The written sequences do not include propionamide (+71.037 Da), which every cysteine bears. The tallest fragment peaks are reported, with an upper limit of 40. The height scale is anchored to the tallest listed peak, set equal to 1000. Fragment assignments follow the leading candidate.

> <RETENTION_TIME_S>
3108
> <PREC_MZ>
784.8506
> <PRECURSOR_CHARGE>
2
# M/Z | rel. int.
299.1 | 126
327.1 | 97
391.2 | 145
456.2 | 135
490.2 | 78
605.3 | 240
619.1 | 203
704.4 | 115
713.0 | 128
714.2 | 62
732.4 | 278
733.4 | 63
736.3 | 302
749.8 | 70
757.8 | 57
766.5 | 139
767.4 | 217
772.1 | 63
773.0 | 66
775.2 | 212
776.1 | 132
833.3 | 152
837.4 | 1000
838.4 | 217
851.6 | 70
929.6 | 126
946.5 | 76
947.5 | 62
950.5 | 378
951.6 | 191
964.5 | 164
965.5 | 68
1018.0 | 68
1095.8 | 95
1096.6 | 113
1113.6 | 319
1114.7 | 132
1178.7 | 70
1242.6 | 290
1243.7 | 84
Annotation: y3 +SER = 391.2, y4 +V = 490.2, y5 +D = 605.3, y6 +M = 736.3, y7 +T = 837.4, y8 +I = 950.5, y9 +Y = 1113.6, y10 +E = 1242.6, b2 +YY = 327.1, b3 +E = 456.2, b4 +Y = 619.1, b5 +I = 732.4, b6 +T = 833.3, b7 +M = 964.5, b9 +DV = 1178.7, b7-H2O = 946.5, a2 = 299.1, a5 = 704.4, b5 isotope = 733.4, y7 isotope = 838.4, y8 isotope = 951.6, b7 isotope = 965.5, y9 isotope = 1114.7, y10 isotope = 1243.7
Call: YYEYITMDVSER [secure]
Mods: none
Calculated monoisotopic mass: 1567.6865 Da
Mass error: +0.1 ppm
Share of listed intensity explained: 75%
Observed mass: 1567.687 Da
Residues whose order the peaks leave open: S10-R12

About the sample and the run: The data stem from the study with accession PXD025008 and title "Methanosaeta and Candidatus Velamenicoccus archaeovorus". Experimental condition: run type: fraction series; organism: Methanosaeta and Candidatus Velamenicoccus archaeovorus (enrichment culture); material: cells; medium: methanogenic medium with limonene as carbon source; extract: 10 000 S pellet (10kS cells); fraction: gel slice 02. The proteins had been digested by trypsin. MS instrument: LTQ Orbitrap Velos | fragmentation: CID. Fragment masses are of low resolution, good to about 0.5 m/z.